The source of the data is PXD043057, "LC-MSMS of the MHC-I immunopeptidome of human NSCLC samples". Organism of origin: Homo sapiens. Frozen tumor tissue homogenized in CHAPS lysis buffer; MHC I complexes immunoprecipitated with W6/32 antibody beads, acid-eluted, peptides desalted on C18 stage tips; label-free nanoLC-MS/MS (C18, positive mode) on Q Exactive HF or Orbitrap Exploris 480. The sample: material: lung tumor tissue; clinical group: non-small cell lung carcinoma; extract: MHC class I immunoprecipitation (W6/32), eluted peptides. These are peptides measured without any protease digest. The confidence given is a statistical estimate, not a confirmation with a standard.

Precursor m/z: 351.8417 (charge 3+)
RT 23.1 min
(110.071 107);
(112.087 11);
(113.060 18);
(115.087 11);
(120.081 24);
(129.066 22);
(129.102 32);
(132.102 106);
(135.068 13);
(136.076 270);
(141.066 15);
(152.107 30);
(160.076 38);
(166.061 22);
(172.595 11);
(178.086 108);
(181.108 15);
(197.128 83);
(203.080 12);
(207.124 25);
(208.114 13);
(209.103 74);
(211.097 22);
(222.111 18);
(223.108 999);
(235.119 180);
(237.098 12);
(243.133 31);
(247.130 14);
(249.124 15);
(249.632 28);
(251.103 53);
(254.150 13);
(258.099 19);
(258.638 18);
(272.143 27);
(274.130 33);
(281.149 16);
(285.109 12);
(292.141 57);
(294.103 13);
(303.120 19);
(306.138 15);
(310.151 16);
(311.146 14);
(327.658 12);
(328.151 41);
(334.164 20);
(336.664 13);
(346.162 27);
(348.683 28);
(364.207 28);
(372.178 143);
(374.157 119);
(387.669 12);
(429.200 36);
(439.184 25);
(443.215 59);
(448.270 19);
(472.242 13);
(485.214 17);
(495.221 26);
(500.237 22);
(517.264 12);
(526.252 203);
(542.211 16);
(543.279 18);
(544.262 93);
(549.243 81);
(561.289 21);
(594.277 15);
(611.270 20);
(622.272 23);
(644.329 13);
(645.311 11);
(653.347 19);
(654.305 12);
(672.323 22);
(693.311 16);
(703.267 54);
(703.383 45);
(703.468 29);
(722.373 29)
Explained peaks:
110.071	immonium H
132.102	y1
136.076	immonium Y
181.108	internal HA-CO
207.124	internal PH-CO
209.103	internal HA
223.108	a2
235.119	internal PH
243.133	y2-NH3
251.103	b2
292.141	internal HAT-H2O
310.151	internal HAT
346.162	precursor-NH3^3
372.178	internal PHH
443.215	internal PHHA
485.214	b4
544.262	internal PHHAT
594.277	a5
622.272	b5
672.323	internal PHHATQ
693.311	b6
Candidate: SYPHHATQL (0.85)
Elemental formula: C47H68N14O14 | Monoisotopic mass: 1052.5039 Da | Precursor error: -0.6 ppm | Explained intensity: 57% | Bond coverage: 5 of 8 | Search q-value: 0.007 | Source protein: Ataxin-2-like protein (ATXN2L, Q8WWM7) | Taxon: Homo sapiens | Residues the ladder does not order: S1-Y2, P3-H4, T7-Q8